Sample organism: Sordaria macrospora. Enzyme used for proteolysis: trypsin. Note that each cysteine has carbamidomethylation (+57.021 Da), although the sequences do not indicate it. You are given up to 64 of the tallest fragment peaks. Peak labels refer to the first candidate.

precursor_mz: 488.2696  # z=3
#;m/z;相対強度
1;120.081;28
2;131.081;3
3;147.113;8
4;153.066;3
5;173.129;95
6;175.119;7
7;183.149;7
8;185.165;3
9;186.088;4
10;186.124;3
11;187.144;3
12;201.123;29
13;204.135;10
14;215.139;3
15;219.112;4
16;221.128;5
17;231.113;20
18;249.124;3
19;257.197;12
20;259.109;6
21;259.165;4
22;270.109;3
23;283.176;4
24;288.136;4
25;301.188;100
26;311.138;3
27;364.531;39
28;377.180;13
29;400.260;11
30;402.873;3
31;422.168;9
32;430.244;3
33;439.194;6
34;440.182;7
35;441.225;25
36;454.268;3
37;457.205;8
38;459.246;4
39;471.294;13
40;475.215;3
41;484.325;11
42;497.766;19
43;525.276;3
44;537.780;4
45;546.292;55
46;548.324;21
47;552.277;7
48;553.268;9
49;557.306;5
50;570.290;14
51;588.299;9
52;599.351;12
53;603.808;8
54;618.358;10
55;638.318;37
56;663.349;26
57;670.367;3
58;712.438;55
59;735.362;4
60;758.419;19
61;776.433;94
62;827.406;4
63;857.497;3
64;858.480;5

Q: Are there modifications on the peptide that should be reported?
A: No modification to report.

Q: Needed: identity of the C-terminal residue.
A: K = lysine.

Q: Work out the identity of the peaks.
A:
mz,ion
147.11,y_1
204.14,y_2
301.19,y_3
400.26,y_4
471.29,y_5
618.36,y_6
776.43,y_8
186.09,b_2
475.22,b_5
588.30,b_6
186.12,y_2-18
283.18,y_3-18
454.27,y_5-17
758.42,y_8-18
857.50,y_9-18
858.48,y_9-17
270.11,b_3-17
457.21,b_5-18
570.29,b_6-18
377.18,internal GTFA
120.08,imm. F

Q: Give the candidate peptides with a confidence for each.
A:
1. QGTSTLVGTFAVPGK - 0.99